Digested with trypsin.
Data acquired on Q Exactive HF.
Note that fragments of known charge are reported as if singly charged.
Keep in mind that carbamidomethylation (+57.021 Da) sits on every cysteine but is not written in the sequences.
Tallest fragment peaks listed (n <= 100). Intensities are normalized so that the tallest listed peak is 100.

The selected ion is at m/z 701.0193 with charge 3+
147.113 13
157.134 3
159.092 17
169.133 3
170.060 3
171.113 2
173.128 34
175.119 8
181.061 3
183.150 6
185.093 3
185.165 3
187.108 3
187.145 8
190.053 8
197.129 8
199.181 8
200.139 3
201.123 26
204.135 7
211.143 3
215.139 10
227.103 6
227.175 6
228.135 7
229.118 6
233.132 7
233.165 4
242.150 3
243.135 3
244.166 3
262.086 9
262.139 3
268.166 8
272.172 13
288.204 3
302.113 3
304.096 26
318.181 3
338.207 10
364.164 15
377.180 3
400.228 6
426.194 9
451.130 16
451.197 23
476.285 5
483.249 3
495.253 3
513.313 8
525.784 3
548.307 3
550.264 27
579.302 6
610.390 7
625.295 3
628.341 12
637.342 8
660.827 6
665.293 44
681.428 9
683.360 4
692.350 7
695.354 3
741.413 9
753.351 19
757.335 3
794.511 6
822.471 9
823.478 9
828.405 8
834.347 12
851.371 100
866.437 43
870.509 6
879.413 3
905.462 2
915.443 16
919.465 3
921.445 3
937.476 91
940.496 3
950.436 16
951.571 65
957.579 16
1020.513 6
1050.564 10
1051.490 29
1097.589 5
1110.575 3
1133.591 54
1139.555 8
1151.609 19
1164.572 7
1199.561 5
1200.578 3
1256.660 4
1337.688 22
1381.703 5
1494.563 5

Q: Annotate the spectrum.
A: 147.113 = y1, 204.135 = y2, 364.164 = y3, 451.197 = y4, 550.264 = y5, 665.293 = y6, 851.371 = y7, 426.194 = y7++, 950.436 = y8, 1051.490 = y9, 1164.572 = y10, 229.118 = b2, 625.295 = b6, 753.351 = b7, 377.180 = b7++, 866.437 = b8, 937.476 = b9, 1050.564 = b10, 525.784 = b10++, 1151.609 = b11, 187.108 = y2-NH3, 834.347 = y7-NH3, 919.465 = b9-H2O, 1133.591 = b11-H2O, 201.123 = a2, 187.145 = internal LT-CO, 197.129 = internal LT-H2O, 215.139 = internal LT, 242.150 = internal QL, 302.113 = internal WD, 159.092 = imm. W

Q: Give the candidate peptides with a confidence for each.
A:
1. DLTAHSQLAITVWDVSCGK (confidence 0.99)

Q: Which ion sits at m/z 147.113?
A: The annotation at m/z 147.113 is y1, which stands for the last residue (K), charge 1+.